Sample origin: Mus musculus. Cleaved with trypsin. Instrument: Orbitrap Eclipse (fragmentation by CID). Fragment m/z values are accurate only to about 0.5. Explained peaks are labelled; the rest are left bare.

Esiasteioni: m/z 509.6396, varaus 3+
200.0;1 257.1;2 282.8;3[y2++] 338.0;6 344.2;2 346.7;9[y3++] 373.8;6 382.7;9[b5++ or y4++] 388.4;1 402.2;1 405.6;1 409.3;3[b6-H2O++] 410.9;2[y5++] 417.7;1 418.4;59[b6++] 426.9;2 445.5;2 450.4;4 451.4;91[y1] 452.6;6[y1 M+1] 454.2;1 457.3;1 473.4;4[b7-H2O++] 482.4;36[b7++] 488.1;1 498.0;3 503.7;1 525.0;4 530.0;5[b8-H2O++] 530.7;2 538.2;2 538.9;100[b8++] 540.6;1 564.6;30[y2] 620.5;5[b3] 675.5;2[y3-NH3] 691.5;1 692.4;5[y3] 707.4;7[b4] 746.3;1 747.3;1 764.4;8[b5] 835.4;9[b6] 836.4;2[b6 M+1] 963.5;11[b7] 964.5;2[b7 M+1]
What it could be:
  (tmtpro)-SDLSGAQIK(tmtpro), probability 99%
Modified residues: a TMTpro tag on the N-terminus and a TMTpro tag on K9; Theoretical neutral mass: 1525.8961 Da; Bond coverage: 6 of 8; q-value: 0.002; Species: Mus musculus; Precursor neutral mass: 1525.897 Da; Residues the ladder does not order: S1-L3